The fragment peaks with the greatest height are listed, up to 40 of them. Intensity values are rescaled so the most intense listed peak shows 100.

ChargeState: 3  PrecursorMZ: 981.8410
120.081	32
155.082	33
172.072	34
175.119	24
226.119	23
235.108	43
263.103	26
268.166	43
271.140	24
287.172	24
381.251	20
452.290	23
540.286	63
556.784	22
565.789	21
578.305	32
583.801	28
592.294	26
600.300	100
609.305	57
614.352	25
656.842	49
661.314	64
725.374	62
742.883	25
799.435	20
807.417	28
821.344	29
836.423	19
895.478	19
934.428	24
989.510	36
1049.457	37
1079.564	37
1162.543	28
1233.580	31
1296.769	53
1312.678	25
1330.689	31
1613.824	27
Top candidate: [Carbamyl]-QVASHVGLHSASIPGILALDLC[Carbamidomethyl]PSDTNK (0.90)
PTMs: carbamylation on the N-terminus and carbamidomethylation on C22
Formula: C126H207N37O42S
Share of listed intensity explained: 57%
From protein: Pre-mRNA-processing factor 19 (PRPF19, Q9UMS4)
Location: 209-236
Protein's organism: Homo sapiens
Neutral mass: 2942.501 Da
Order not fixed by the main ion series: A3-A11, P14-G15, P23-K28
Fragment assignments:
661.31 → y6
821.34 → y7
934.43 → y8
1049.46 → y9
1162.54 → y10
1233.58 → y11
1613.82 → y15
807.42 → y15^2
172.07 → b1
271.14 → b2
565.79 → b11^2
609.31 → b12^2
1330.69 → b13
742.88 → b15^2
556.78 → b11-H2O^2
600.30 → b12-H2O^2
1312.68 → b13-H2O
656.84 → b13-H2O^2
155.08 → int PG
268.17 → int IPG
381.25 → int IPGI
452.29 → int PGILA

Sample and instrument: The sample was prepared from Homo sapiens. Sample conditions: material: cell line; strain: SNU119. The peptides come from proteins digested with trypsin. The fragments were produced by HCD.